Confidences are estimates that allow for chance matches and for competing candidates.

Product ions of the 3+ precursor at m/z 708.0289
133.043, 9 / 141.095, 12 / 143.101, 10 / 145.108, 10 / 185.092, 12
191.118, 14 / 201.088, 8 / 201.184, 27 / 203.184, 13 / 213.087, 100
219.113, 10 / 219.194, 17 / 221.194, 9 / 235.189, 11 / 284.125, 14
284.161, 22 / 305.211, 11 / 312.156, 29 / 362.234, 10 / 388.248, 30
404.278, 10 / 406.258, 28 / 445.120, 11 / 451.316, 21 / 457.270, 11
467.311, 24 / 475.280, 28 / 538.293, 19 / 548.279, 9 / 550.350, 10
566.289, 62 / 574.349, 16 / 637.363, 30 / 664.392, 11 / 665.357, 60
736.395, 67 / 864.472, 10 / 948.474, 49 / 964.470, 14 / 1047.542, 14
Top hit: (+304.21)-TC(+57.02)VAPDVFAENM(+31.99)K(+304.21)
Match confidence: 0.85
Formula: C77[13C]14H148N22[15N]2O29S2
Monoisotopic mass: 2121.0696 Da
Matched intensity: 62%
Cleavages seen: 7 of 12
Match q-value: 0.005
Protein match: Hydroxymethylglutaryl-CoA synthase, cytoplasmic (Hmgcs1, P17425)
Protein positions: 416-428
Observed mass: 2121.065 Da
Stretches of unproven order: P5-D6, F8-M12
Fragment assignments:
133.043, 9 = immonium C(cam) / 141.095, 12 = ? / 143.101, 10 = ? / 145.108, 10 = ? / 185.092, 12 = internal PD-28
191.118, 14 = internal FA-28 / 201.088, 8 = internal AE / 201.184, 27 = ? / 203.184, 13 = ? / 213.087, 100 = internal PD
219.113, 10 = internal FA / 219.194, 17 = ? / 221.194, 9 = ? / 235.189, 11 = ? / 284.125, 14 = internal APD
284.161, 22 = ? / 305.211, 11 = intact tag / 312.156, 29 = internal PDV / 362.234, 10 = ? / 388.248, 30 = ?
404.278, 10 = ? / 406.258, 28 = b1 / 445.120, 11 = ? / 451.316, 21 = y1 / 457.270, 11 = ?
467.311, 24 = ? / 475.280, 28 = ? / 538.293, 19 = ? / 548.279, 9 = b2-18 / 550.350, 10 = ?
566.289, 62 = b2 / 574.349, 16 = ? / 637.363, 30 = a3 / 664.392, 11 = ? / 665.357, 60 = b3
736.395, 67 = b4 / 864.472, 10 = ? / 948.474, 49 = b6 / 964.470, 14 = ? / 1047.542, 14 = b7

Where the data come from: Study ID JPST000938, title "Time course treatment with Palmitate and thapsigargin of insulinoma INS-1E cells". The sample was sourced from Rattus rattus. Conditions of this sample: material: INS-1E insulinoma cells; strain: INS-1E. Digest: trypsin. Instrument = LTQ Orbitrap Velos; fragmentation = HCD.